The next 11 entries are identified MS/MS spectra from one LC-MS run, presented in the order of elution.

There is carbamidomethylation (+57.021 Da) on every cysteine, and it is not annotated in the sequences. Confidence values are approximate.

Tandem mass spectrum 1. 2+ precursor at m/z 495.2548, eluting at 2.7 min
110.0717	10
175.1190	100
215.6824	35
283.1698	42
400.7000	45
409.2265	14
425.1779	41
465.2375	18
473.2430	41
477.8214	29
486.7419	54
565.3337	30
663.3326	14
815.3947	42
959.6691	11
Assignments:
y(1)	175.12
y(3)	409.23
y(4)	565.33
y(4)++	283.17
b(4)	425.18
b(7)	815.39
y(5)-NH3	663.33
y(6)-NH3++	400.70
precursor-NH3++	486.74
immonium H	110.07
ID: TAHDRPHR
Match confidence: 90%
PTMs: none
Molecular formula: C40H64N18O12
Monoisotopic mass: 988.4951 Da
Protein: DUF58 domain-containing protein (FRAAL2158, Q0RNS9)
Organism: Frankia alni
Residues whose order the peaks leave open: T1-D4, P6-H7

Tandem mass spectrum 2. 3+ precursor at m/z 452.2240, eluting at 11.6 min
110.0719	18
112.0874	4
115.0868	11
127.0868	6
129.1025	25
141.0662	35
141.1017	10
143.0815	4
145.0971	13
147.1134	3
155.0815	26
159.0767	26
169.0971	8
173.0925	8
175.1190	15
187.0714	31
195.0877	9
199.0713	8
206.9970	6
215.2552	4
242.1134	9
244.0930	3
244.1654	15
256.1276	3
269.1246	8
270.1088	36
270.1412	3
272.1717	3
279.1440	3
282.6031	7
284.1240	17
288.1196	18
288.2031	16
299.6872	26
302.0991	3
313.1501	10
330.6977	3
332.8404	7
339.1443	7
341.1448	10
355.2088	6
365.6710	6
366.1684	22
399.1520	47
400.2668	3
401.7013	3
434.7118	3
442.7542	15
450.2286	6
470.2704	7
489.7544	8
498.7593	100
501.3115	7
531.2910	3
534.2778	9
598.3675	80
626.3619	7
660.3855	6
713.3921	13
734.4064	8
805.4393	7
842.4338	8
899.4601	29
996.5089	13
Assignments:
y(1)	147.11
y(2)	244.17
y(3)	400.27
y(4)	501.31
y(5)	598.37
y(5)++	299.69
y(6)	713.39
y(7)	842.43
y(8)	899.46
y(8)++	450.23
y(9)	996.51
y(9)++	498.76
y(10)++	534.28
b(2)	187.07
b(3)	288.12
y(1)-H2O	129.10
y(9)-H2O++	489.75
b(3)-H2O	270.11
b(4)-H2O	341.14
a(2)	159.08
int(PG-CO)	127.09
int(AP-CO)	141.10
int(TA-CO)	145.10
int(PG)	155.08
int(AP)	169.10
int(TA)	173.09
int(PGE)	284.12
int(GED)	302.10
int(PTR)	355.21
int(PGED)	399.15
immonium R-NH3	112.09
ID: ADTAPGEDPTRPK
Match confidence: 99%
PTMs: none
Molecular formula: C56H91N17O22
Monoisotopic mass: 1353.6525 Da
Protein: Phosphoribosylamine--glycine ligase (purD, Q0RBA0)
Organism: Frankia alni
Residues whose order the peaks leave open: A1-D2

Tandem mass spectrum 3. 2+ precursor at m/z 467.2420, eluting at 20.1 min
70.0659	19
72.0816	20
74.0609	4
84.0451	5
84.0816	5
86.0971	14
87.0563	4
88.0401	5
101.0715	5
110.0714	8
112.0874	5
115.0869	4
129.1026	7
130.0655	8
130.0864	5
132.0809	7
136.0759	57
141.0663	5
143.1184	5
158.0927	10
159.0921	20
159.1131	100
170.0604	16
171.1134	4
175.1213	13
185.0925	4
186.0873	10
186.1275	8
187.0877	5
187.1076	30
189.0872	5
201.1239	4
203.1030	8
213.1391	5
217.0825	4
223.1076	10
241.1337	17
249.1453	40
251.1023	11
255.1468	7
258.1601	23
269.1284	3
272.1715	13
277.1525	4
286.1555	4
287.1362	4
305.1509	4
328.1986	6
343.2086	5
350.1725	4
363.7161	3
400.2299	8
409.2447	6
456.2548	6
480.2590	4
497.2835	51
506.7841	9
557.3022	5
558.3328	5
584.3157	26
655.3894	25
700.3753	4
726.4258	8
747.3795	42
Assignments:
y(1)	175.12
y(2)	272.17
y(3)	343.21
y(4)	400.23
y(5)	497.28
y(5)++	249.15
y(6)	584.32
y(7)	747.38
b(2)	187.11
b(3)	350.17
y(1)-NH3	158.09
y(2)-NH3	255.15
y(5)-NH3	480.26
a(2)	159.11
int(SP)	185.09
int(YS-CO)	223.11
int(YS)	251.10
immonium P	70.07
immonium V	72.08
immonium R-NH3	112.09
immonium Y	136.08
ID: SVYSPGAPR
Match confidence: 99%
PTMs: none
Molecular formula: C41H64N12O13
Monoisotopic mass: 932.4716 Da
Protein: GMP synthase [glutamine-hydrolyzing] (guaA, Q0RRK6)
Organism: Frankia alni
Residues whose order the peaks leave open: S1-V2

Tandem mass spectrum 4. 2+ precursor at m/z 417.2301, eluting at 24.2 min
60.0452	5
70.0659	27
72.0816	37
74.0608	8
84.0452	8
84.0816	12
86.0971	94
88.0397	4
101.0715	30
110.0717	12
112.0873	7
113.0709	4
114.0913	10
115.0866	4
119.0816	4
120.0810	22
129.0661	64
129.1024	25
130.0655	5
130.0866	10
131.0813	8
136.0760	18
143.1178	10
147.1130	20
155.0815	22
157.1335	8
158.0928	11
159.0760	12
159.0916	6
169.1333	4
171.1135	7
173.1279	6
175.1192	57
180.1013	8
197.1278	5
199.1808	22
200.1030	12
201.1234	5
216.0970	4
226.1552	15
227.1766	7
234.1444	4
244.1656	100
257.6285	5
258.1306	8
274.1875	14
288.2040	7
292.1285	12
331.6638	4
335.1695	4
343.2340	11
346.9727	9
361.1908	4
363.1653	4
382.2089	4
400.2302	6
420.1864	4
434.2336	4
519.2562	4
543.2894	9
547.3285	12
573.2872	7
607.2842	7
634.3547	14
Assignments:
y(1)	147.11
y(2)	244.17
y(3)	343.23
y(5)	547.33
y(6)	634.35
b(2)	129.07
b(3)	200.10
y(1)-H2O	129.10
y(1)-NH3	130.09
y(2)-H2O	226.16
a(2)	101.07
int(GAS)	216.10
int(SGF)	292.13
int(ASGF)	363.17
immonium S	60.05
immonium P	70.07
immonium V	72.08
immonium K-NH3	84.08
immonium F	120.08
ID: AGASGFVPK
Match confidence: 99%
PTMs: none
Molecular formula: C38H60N10O11
Monoisotopic mass: 832.4443 Da
Protein: Two component response regulator (FRAAL4532, Q0RH59)
Organism: Frankia alni
Residues whose order the peaks leave open: A1-G2, G5-F6

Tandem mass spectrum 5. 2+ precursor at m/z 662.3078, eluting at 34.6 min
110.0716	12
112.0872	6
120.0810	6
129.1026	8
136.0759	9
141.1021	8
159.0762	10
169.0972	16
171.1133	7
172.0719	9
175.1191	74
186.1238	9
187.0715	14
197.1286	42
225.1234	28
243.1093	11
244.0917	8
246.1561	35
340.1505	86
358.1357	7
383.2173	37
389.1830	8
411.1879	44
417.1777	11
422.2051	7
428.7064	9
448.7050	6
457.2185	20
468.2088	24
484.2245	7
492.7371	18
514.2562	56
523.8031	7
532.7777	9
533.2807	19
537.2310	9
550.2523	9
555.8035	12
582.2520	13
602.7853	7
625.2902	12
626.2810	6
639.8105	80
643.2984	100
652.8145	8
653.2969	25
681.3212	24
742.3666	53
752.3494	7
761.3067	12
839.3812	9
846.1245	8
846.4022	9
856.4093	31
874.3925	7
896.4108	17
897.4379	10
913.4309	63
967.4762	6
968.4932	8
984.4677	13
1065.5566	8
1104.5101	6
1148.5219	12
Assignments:
y(1)	175.12
y(2)	246.16
y(3)	383.22
y(4)	514.26
y(5)	643.30
y(6)	742.37
y(7)	856.41
y(7)++	428.71
y(8)	913.43
y(8)++	457.22
y(9)	984.47
y(9)++	492.74
y(10)++	550.25
b(2)	225.12
b(3)	340.15
b(4)	411.19
b(5)	468.21
b(6)	582.25
b(7)	681.32
y(5)-H2O	625.29
y(7)-NH3	839.38
y(8)-NH3	896.41
y(8)-NH3++	448.71
y(9)-NH3++	484.22
a(2)	197.13
int(DA-CO)	159.08
int(GN)	172.07
int(DA)	187.07
int(AGN)	243.11
int(DAG)	244.09
int(DAGN)	358.14
immonium H	110.07
immonium R-NH3	112.09
ID: (-17.03)-QIDAGNVEMHAR
Match confidence: 99%
PTMs: cyclisation to pyroglutamate on the N-terminus
Molecular formula: C54H86N18O19S
Monoisotopic mass: 1322.6037 Da
Protein: succinate dehydrogenase (sdhA, Q0RE27)
Organism: Frankia alni
Residues whose order the peaks leave open: Q1-I2

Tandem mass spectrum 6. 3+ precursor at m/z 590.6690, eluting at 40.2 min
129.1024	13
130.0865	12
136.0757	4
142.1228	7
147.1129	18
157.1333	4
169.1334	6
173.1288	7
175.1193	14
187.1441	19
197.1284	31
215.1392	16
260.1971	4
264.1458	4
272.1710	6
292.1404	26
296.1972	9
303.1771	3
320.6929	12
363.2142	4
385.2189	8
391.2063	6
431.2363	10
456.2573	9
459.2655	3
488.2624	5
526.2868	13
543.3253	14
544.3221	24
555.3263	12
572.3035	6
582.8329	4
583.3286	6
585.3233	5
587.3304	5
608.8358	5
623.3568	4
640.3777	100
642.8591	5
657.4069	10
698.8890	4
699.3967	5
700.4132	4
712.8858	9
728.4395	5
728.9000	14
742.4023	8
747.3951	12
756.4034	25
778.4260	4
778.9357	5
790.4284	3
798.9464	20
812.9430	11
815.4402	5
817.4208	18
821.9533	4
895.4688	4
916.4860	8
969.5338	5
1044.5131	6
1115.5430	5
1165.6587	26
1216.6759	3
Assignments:
y(1)	175.12
y(5)	543.33
y(6)	640.38
y(6)++	320.69
y(9)	969.53
y(11)	1165.66
y(11)++	583.33
y(14)++	728.90
b(2)	215.14
b(6)++	303.18
y(6)-NH3	623.36
y(12)-H2O++	642.86
b(2)-H2O	197.13
b(3)-H2O	296.20
b(6)-H2O	587.33
a(2)	187.14
int(PGH)	292.14
int(VPGH)	391.21
int(PGHPV)	488.26
int(PVTLD)	526.29
ID: ITVPGHPVTLDPPATVR
Match confidence: 90%
PTMs: none
Molecular formula: C80H132N22O23
Monoisotopic mass: 1768.9836 Da
Protein: Acyl-CoA transferases/carnitine dehydratase (FRAAL4675, Q0RGR9)
Organism: Frankia alni
Residues whose order the peaks leave open: I1-T2, P4-H6, P7-V8, T9-D11, P13-V16
Another precursor seems to contribute: RLDAVPGADRLPYSLK [z=3] - y(1) 147.11, y(2) 260.20, b(3) 385.22, b(4) 456.26, b(5) 555.33, b(9) 895.47, y(11) 1216.68

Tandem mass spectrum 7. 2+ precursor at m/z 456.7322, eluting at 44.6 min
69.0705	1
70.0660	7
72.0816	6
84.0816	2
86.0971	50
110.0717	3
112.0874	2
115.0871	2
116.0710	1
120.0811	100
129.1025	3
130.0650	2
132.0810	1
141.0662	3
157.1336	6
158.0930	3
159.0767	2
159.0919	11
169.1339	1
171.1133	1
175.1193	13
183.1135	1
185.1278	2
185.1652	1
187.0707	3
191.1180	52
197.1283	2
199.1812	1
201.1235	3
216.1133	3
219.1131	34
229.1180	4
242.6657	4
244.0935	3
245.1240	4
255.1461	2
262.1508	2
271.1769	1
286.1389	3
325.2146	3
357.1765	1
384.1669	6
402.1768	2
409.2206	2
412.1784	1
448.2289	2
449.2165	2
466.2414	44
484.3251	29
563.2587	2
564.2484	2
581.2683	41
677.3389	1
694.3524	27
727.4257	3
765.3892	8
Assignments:
y(1)	175.12
y(2)	262.15
y(3)	409.22
y(4)	466.24
y(5)	581.27
y(6)	694.35
y(7)	765.39
b(2)	219.11
y(1)-NH3	158.09
y(2)-NH3	245.12
y(4)-H2O	448.23
y(4)-NH3	449.22
y(5)-H2O	563.26
a(2)	191.12
int(AI-CO)	157.13
int(AI)	185.13
int(ID-CO)	201.12
int(ID)	229.12
int(IDG)	286.14
int(AIDG)	357.18
immonium L/I	86.10
immonium R-NH3	112.09
immonium F	120.08
ID: FAIDGFSR
Match confidence: 99%
PTMs: none
Molecular formula: C42H61N11O12
Monoisotopic mass: 911.4501 Da
Protein: Putatine short chain dehydrogenase/reductase (FRAAL5375, Q0REU7)
Organism: Frankia alni
Residues whose order the peaks leave open: none

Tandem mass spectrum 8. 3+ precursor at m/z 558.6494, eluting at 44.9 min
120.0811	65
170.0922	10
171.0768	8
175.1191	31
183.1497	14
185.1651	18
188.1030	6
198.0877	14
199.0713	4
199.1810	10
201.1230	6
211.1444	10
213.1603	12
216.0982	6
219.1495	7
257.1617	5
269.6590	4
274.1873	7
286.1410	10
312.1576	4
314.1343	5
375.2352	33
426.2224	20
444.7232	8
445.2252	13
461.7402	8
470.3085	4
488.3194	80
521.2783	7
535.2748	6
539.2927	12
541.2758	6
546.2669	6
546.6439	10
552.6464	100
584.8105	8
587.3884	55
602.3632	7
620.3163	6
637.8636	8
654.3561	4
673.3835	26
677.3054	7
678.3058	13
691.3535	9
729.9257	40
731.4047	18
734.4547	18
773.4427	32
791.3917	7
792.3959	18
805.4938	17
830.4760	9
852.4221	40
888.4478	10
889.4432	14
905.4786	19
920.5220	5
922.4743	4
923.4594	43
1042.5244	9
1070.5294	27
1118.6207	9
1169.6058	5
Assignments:
y(1)	175.12
y(2)	274.19
y(3)	375.24
y(4)	488.32
y(5)	587.39
y(6)	734.45
y(7)	805.49
y(8)	920.52
y(10)	1118.62
y(11)++	637.86
y(12)++	673.38
y(13)++	729.93
y(14)++	773.44
b(2)	216.10
y(2)-NH3	257.16
y(4)-H2O	470.31
b(2)-H2O	198.09
b(2)-NH3	199.07
b(3)-NH3	312.16
b(5)-NH3	539.29
b(5)-H2O++	269.66
b(8)-NH3	852.42
b(8)-H2O++	426.22
b(9)-H2O	922.47
b(9)-NH3	923.46
b(9)-H2O++	461.74
b(10)-NH3	1070.53
b(10)-H2O++	535.27
b(11)-NH3	1169.61
b(11)-H2O++	584.81
a(2)	188.10
precursor-H2O+++	552.65
int(SI)	201.12
int(PTD)	314.13
immonium F	120.08
ID: QSIARPTDAFVLTVR
Match confidence: 99%
PTMs: none
Molecular formula: C74H124N22O22
Monoisotopic mass: 1672.9261 Da
Protein: HTH cro/C1-type domain-containing protein (FRAAL5443, Q0REN2)
Organism: Frankia alni
Residues whose order the peaks leave open: P6-T7
Another precursor seems to contribute: LVLTASGGPFR [z=2] - b(2) 213.16, y(6) 620.32, y(7) 691.35, y(8) 792.40, y(9) 905.48

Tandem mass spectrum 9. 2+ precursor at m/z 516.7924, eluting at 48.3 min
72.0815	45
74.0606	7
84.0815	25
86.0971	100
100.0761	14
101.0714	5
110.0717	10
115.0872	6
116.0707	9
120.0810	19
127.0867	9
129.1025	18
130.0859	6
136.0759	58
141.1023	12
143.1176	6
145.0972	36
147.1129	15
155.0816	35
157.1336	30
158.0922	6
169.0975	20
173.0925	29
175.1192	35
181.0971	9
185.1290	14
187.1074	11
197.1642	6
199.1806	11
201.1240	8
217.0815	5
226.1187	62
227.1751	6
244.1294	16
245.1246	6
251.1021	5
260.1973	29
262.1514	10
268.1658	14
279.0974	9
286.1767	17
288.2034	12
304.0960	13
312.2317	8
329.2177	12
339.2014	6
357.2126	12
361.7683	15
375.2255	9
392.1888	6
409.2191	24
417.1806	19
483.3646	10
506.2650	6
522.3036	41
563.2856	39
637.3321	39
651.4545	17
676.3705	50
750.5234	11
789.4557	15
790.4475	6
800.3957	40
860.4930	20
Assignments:
y(1)	147.11
y(2)	260.20
y(3)	375.23
y(4)	506.27
y(5)	563.29
y(6)	676.37
y(7)	789.46
y(8)	860.49
b(2)	173.09
b(3)	244.13
b(4)	357.21
y(1)-H2O	129.10
y(1)-NH3	130.09
b(2)-H2O	155.08
b(3)-H2O	226.12
b(4)-H2O	339.20
a(2)	145.10
a(4)	329.22
int(TAI-H2O)	268.17
int(TAI)	286.18
int(GMD)	304.10
int(LGMD)	417.18
immonium T	74.06
immonium K-NH3	84.08
immonium L/I	86.10
ID: ATAILGMDIK
Match confidence: 99%
PTMs: none
Molecular formula: C45H81N11O14S
Monoisotopic mass: 1031.5685 Da
Protein: Succinate--CoA ligase [ADP-forming] subunit beta (sucC, Q0RRK0)
Organism: Frankia alni
Residues whose order the peaks leave open: A1-T2
Another precursor seems to contribute: KKLIPAVYDLFSR [z=3] - y(1) 175.12, y(2) 262.15, y(3) 409.22, b(4) 483.36, y(4) 522.30, y(5) 637.33, b(6) 651.45, b(7) 750.52, y(6) 800.40

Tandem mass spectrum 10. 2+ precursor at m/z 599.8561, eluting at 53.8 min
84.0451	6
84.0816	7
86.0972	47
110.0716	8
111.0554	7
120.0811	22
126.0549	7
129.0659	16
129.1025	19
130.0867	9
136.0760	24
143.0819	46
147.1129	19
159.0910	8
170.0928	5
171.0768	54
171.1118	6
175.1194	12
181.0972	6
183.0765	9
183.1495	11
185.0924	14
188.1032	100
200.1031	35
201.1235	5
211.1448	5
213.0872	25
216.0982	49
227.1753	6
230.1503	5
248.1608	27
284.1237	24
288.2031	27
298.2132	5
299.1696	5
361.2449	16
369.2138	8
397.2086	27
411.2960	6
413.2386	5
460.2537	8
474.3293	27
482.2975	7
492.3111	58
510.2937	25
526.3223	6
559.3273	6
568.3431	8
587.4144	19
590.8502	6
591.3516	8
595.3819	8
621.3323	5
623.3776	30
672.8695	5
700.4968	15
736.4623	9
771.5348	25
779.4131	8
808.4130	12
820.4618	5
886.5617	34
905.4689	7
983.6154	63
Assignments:
y(1)	147.11
y(2)	248.16
y(3)	361.24
y(4)	474.33
y(5)	587.41
y(6)	700.50
y(7)	771.53
y(8)	886.56
y(9)	983.62
y(9)++	492.31
b(2)	216.10
y(1)-H2O	129.10
y(1)-NH3	130.09
y(2)-H2O	230.15
b(8)-H2O	820.46
a(2)	188.10
precursor-H2O++	590.85
int(PD-CO)	185.09
int(PD)	213.09
int(LI)	227.18
int(PDA)	284.12
int(ALI)	298.21
int(PDAL)	397.21
int(ALIL)	411.30
int(DALI)	413.24
int(PDALI)	510.29
int(PDALIL)	623.38
immonium K-NH3	84.08
immonium L/I	86.10
precursor-H2O++ M+1	591.35
ID: NTPDALILLTK
Match confidence: 99%
PTMs: none
Molecular formula: C54H95N13O17
Monoisotopic mass: 1197.6969 Da
Protein: Glucose-1-phosphate thymidylyltransferase (dTDP-glucose synthase) (dTDP-glucose pyrophosphorylase) (Sugar-nucleotidylation enzyme) (FRAAL1228, Q0RRD1)
Organism: Frankia alni
Residues whose order the peaks leave open: N1-T2

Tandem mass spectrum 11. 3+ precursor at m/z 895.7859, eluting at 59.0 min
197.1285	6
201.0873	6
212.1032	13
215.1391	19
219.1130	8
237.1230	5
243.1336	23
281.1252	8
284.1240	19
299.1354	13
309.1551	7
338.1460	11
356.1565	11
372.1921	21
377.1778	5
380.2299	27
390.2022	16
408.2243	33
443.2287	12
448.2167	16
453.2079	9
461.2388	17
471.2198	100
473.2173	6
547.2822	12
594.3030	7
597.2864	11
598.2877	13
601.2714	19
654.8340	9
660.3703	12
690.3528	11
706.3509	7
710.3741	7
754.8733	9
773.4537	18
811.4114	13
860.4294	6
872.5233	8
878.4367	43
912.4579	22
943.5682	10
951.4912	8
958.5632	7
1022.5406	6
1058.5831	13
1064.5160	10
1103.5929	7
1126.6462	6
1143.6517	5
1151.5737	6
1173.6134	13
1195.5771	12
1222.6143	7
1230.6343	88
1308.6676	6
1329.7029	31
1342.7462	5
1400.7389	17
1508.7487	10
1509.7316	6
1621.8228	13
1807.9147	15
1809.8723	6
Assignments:
y(6)	471.22
y(11)	878.44
y(12)	1064.52
b(4)	473.22
b(5)	601.27
b(7)	811.41
b(8)	912.46
b(11)	1195.58
b(11)++	598.29
b(12)	1308.67
b(12)++	654.83
b(13)++	690.35
b(14)	1508.75
b(14)++	754.87
b(15)	1621.82
b(16)	1807.91
y(4)-H2O	299.14
y(5)-H2O	356.16
y(6)-H2O	453.21
y(9)-H2O	706.35
y(11)-H2O	860.43
b(8)-NH3++	448.22
int(PGG)	212.10
int(PAD)	284.12
int(PGGP)	309.16
int(PGGPV)	408.22
int(PADLAE)	597.29
ID: TAYHQPLTPADLAELWPGGPVPGGSGP
Match confidence: 90%
PTMs: none
Molecular formula: C123H181N31O37
Monoisotopic mass: 2684.3235 Da
Protein: DUF1704 domain-containing protein (FRAAL5442, Q0REN3)
Organism: Frankia alni
Residues whose order the peaks leave open: T1-H4, P6-L7, P9-D11, P17-V21, P22-P27
Another precursor seems to contribute: ELFAVGDDAVLLVASDR [z=2] - b(2) 243.13, y(3) 377.18, b(3) 390.20, b(4) 461.24, y(5) 547.28, y(6) 660.37, y(7) 773.45, y(8) 872.52, y(10) 1058.58, y(11) 1173.61, y(12) 1230.63, y(13) 1329.70, y(14) 1400.74

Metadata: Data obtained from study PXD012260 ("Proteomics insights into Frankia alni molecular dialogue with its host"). The analysed material came from Frankia alni ACN14a. Conditions of this sample: strain: ACN14a. Proteolysis: trypsin. MS/MS acquired on Q Exactive.